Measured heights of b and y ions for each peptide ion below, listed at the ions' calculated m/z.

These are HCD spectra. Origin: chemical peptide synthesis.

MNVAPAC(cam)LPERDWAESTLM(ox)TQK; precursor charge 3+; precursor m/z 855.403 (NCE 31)
* mz=147.11 | intensity=7 | label=y1
* mz=246.09 | intensity=100 | label=b2
* mz=275.17 | intensity=5 | label=y2
* mz=345.16 | intensity=54 | label=b3
* mz=376.22 | intensity=10 | label=y3
* mz=416.20 | intensity=6 | label=b4
* mz=513.25 | intensity=2 | label=b5
* mz=523.25 | intensity=8 | label=y4
* mz=663.31 | intensity=4 | label=y11²⁺
* mz=737.39 | intensity=2 | label=y6
* mz=741.36 | intensity=2 | label=y12²⁺
* mz=824.42 | intensity=6 | label=y7
* mz=854.40 | intensity=13 | label=y14²⁺
* mz=910.95 | intensity=3 | label=y15²⁺
* mz=953.46 | intensity=3 | label=y8
* mz=990.96 | intensity=6 | label=y16²⁺
* mz=1021.48 | intensity=2 | label=b18²⁺
* mz=1024.50 | intensity=2 | label=y9
* mz=1026.48 | intensity=5 | label=y17²⁺
* mz=1075.01 | intensity=62 | label=y18²⁺
* mz=1110.52 | intensity=23 | label=y19²⁺
* mz=1160.06 | intensity=5 | label=y20²⁺
* mz=1210.58 | intensity=3 | label=y10
* mz=1325.60 | intensity=5 | label=y11
* mz=1707.80 | intensity=2 | label=y14

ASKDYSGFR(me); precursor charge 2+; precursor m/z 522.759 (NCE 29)
* mz=159.08 | intensity=4 | label=b2
* mz=189.13 | intensity=9 | label=y1
* mz=287.17 | intensity=3 | label=b3
* mz=393.22 | intensity=10 | label=y3
* mz=402.20 | intensity=17 | label=b4
* mz=443.72 | intensity=50 | label=y7²⁺
* mz=480.26 | intensity=32 | label=y4
* mz=487.24 | intensity=37 | label=y8²⁺
* mz=565.26 | intensity=4 | label=b5
* mz=643.32 | intensity=53 | label=y5
* mz=758.35 | intensity=100 | label=y6
* mz=886.44 | intensity=13 | label=y7
* mz=973.47 | intensity=1 | label=y8

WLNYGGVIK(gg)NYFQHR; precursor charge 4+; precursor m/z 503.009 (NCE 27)
* mz=175.12 | intensity=8 | label=y1
* mz=294.16 | intensity=3 | label=y4²⁺
* mz=300.17 | intensity=10 | label=b2
* mz=312.18 | intensity=15 | label=y2
* mz=369.52 | intensity=2 | label=y7³⁺
* mz=375.69 | intensity=3 | label=y5²⁺
* mz=407.22 | intensity=21 | label=y8³⁺
* mz=414.21 | intensity=8 | label=b3
* mz=432.71 | intensity=8 | label=y6²⁺
* mz=440.24 | intensity=35 | label=y3
* mz=459.25 | intensity=4 | label=y10³⁺
* mz=478.25 | intensity=5 | label=y11³⁺
* mz=532.61 | intensity=7 | label=y12³⁺
* mz=553.78 | intensity=51 | label=y7²⁺
* mz=570.62 | intensity=6 | label=y13³⁺
* mz=577.28 | intensity=4 | label=b4
* mz=587.30 | intensity=19 | label=y4
* mz=608.32 | intensity=6 | label=y14³⁺
* mz=610.32 | intensity=100 | label=y8²⁺
* mz=634.30 | intensity=1 | label=b5
* mz=659.85 | intensity=17 | label=y9²⁺
* mz=688.37 | intensity=42 | label=y10²⁺
* mz=691.32 | intensity=11 | label=b6
* mz=716.88 | intensity=66 | label=y11²⁺
* mz=750.37 | intensity=8 | label=y5
* mz=790.39 | intensity=6 | label=b7
* mz=798.41 | intensity=27 | label=y12²⁺
* mz=855.43 | intensity=9 | label=y13²⁺
* mz=864.41 | intensity=15 | label=y6
* mz=903.47 | intensity=1 | label=b8
* mz=1106.55 | intensity=4 | label=y7